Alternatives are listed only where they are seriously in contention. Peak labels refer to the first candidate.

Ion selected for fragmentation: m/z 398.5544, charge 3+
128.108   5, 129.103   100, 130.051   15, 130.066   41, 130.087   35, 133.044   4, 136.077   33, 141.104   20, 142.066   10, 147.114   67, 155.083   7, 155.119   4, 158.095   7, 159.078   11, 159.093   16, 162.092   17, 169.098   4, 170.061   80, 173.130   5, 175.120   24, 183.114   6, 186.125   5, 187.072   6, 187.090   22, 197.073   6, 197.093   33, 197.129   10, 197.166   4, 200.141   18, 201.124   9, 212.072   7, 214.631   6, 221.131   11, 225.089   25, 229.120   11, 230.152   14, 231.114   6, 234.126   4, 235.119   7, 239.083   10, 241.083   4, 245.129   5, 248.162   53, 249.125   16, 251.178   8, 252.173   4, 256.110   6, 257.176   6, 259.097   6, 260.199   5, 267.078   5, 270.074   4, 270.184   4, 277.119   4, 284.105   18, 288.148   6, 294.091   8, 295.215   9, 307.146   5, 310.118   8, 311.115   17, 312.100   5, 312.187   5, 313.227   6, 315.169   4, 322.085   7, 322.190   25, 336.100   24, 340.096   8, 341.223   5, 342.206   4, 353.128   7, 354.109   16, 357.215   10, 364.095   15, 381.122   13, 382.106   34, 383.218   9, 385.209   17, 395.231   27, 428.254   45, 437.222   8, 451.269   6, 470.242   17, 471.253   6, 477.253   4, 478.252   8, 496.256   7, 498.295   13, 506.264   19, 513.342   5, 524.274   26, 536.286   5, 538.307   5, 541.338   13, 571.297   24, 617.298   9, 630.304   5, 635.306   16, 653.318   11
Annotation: y(1)-18 at 129.103, y(1)-17 at 130.087, y(1) at 147.114, b(2)-17 at 183.114, b(2) at 200.141, b(4)^2 at 214.631, y(2)-18 at 230.152, y(2) at 248.162, b(3)-18 at 295.215, b(3) at 313.227, LDL internal at 342.206, KLD internal at 357.215, y(3) at 395.231, b(4) at 428.254, y(4)-18 at 506.264, a(5) at 513.342, y(4) at 524.274, b(5) at 541.338, y(5)-18 at 635.306, y(5) at 653.318
Rank 1: AKLDLEEFTK
Est. probability: 99%
Chemical formula: C54H88N12O18
Calculated monoisotopic mass: 1192.6340 Da
Error: +6.2 ppm
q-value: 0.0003
From protein: PX domain-containing protein (A0A8R2DNT8)
Protein's organism: Bombyx mori
Neutral mass: 1192.641 Da

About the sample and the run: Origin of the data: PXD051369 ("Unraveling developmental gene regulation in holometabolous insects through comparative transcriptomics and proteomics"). organism=Bombyx mori. Experimental condition: material: whole animal; time: egg, freshly laid (white); stage: egg. Protein digestion was performed with trypsin. Fragment spectra were generated by HCD and measured on Orbitrap Exploris 480.